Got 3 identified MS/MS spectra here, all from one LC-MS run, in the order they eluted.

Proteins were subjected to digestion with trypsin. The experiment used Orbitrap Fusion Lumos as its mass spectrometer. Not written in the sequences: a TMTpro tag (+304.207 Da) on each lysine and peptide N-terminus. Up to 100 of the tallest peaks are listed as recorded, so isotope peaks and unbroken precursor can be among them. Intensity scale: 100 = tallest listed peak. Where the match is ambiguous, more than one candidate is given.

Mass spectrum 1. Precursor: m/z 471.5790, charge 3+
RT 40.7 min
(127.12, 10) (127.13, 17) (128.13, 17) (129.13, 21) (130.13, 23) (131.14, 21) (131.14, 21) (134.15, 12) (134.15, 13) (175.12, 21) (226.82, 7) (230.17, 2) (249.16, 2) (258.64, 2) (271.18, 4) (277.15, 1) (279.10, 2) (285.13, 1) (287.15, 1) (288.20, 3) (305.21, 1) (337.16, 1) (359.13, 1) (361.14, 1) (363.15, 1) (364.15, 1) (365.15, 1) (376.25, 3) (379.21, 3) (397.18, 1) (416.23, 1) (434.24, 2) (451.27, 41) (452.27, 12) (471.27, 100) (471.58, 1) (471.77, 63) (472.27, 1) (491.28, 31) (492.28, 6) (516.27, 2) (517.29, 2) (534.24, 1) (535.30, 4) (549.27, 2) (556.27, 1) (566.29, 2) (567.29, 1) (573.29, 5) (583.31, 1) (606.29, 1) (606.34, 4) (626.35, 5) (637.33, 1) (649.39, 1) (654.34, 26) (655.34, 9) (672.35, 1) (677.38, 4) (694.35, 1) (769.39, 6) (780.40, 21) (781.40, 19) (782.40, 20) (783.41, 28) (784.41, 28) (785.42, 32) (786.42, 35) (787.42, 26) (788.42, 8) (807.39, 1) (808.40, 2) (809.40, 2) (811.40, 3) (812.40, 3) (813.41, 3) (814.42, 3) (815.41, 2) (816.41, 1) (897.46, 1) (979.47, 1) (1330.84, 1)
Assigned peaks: 175.12 y1 +R, 379.21 y3 +FG, 516.27 y4 +H, 258.64 y4(2+), 573.29 y5 +G, 287.15 y5(2+), 807.39 y7 +AY, 979.47 y9 +TA, 535.30 b2 +ET, 606.34 b3 +A, 677.38 b4 +A, 897.46 b6 +YG, 556.27 y5-NH3, 517.29 b2-H2O, 649.39 a4, 471.58 precursor(3+), 305.21 cleaved tag, 127.12 reporter, 127.13 reporter, 128.13 reporter, 129.13 reporter, 130.13 reporter, 131.14 reporter, 131.14 reporter, 134.15 reporter, 134.15 reporter
Suggested sequence: ETAAYGHFGR
Reliability: 0.90

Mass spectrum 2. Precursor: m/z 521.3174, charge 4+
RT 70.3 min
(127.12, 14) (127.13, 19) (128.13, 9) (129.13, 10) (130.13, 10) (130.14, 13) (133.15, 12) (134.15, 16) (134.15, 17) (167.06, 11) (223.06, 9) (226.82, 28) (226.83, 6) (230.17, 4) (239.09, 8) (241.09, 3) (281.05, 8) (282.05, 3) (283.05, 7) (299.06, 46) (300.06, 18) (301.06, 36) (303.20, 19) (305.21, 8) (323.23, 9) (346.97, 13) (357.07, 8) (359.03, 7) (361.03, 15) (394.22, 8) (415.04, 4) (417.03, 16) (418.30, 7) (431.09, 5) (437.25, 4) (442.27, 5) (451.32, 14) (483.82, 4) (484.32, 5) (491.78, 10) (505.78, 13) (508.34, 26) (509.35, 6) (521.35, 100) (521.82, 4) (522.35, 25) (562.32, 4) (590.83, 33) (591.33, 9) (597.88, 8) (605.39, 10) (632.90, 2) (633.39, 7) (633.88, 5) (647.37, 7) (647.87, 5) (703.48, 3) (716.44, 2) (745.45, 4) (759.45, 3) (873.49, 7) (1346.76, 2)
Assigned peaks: 451.32 y1 +K, 508.34 y2 +G, 605.39 y3 +P, 303.20 y3(2+), 442.27 b1 +H, 759.45 b4 +FGL, 873.49 b5 +N, 437.25 b5(2+), 505.78 b6(2+) +H, 562.32 b7(2+) +L, 590.83 b8(2+) +G, 394.22 b8(3+), 647.37 b9(2+) +L, 305.21 cleaved tag, 127.12 reporter, 127.13 reporter, 128.13 reporter, 129.13 reporter, 130.13 reporter, 130.14 reporter, 133.15 reporter, 134.15 reporter, 134.15 reporter, 509.35 y2 M+1, 591.33 b8(2+) M+1, 647.87 b9(2+) M+1
Suggested sequence: HFGLNHLGLLAPGK
Reliability: 0.99

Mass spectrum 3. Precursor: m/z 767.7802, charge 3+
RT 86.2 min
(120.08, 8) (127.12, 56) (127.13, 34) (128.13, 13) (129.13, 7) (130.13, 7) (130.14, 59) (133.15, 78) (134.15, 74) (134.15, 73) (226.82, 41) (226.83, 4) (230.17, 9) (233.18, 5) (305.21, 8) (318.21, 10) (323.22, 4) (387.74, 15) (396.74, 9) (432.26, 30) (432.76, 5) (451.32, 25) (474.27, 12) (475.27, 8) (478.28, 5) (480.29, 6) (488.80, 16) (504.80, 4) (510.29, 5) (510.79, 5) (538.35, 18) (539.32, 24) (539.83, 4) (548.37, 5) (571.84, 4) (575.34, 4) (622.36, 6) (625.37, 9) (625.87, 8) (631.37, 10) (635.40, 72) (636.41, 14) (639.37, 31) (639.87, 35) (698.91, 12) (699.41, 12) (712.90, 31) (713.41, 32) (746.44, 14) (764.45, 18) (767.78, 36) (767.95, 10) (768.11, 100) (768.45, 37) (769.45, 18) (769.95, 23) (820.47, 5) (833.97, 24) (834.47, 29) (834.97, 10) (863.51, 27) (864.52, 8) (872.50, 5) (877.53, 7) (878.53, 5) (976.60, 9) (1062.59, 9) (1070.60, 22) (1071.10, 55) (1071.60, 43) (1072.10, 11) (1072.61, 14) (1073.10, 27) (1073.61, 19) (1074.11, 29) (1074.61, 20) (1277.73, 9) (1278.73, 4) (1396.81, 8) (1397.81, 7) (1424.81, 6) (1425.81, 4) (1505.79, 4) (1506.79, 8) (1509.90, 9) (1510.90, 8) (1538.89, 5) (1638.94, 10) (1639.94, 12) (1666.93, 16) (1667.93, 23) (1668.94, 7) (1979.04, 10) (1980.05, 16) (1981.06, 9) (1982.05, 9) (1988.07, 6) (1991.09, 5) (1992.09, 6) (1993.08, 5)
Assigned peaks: 451.32 y1 +K, 538.35 y2 +S, 635.40 y3 +P, 318.21 y3(2+), 764.45 y4 +E, 877.53 y5 +I, 575.34 b7(2+), 1277.73 b8 +Q, 639.37 b8(2+), 1424.81 b9 +F, 712.90 b9(2+), 1666.93 b11 +IE, 833.97 b11(2+), 746.44 y4-H2O, 872.50 b5-NH3, 510.29 b6-NH3(2+), 1396.81 a9, 1638.94 a11, 767.78 precursor(3+), 120.08 immonium F, 305.21 cleaved tag, 127.12 reporter, 127.13 reporter, 128.13 reporter, 129.13 reporter, 130.13 reporter, 130.14 reporter, 133.15 reporter, 134.15 reporter, 134.15 reporter, 510.79 b6-NH3(2+) M+1, 636.41 y3 M+1, 639.87 b8(2+) M+1, 713.41 b9(2+) M+1, 834.47 b11(2+) M+1, 834.97 b11(2+) M+2, 878.53 y5 M+1, 1278.73 b8 M+1, 1397.81 a9 M+1, 1425.81 b9 M+1, 1639.94 a11 M+1, 1667.93 b11 M+1, 1668.94 b11 M+2
Suggested sequence: TVRPMFLQFIEPSK
Reliability: 0.99